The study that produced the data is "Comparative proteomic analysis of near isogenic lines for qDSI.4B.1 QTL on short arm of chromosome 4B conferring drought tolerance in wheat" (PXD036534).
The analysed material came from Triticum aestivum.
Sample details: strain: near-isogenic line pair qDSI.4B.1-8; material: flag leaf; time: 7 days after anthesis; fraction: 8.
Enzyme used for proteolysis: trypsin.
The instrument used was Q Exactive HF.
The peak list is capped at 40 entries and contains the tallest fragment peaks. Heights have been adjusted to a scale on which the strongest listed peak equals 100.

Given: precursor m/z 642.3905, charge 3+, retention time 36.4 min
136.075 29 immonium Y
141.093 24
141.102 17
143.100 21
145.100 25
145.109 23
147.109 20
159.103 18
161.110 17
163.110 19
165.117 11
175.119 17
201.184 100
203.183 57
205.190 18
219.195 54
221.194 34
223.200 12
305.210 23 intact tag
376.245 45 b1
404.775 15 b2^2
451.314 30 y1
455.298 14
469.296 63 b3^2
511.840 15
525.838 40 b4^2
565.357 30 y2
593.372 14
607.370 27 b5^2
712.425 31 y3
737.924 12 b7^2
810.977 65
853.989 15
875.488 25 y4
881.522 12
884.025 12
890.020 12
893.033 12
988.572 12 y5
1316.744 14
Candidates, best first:
1. [iTRAQ8plex]-AK[iTRAQ8plex]ELYFNK[iTRAQ8plex]	near certain
Modifications: an iTRAQ 8-plex tag on the N-terminus, an iTRAQ 8-plex tag on K2 and an iTRAQ 8-plex tag on K8
Calculated monoisotopic mass: 1924.1550 Da
Error: -2.8 ppm
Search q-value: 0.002
Peptide ends: one end was not made by the enzyme
Order taken from the database: none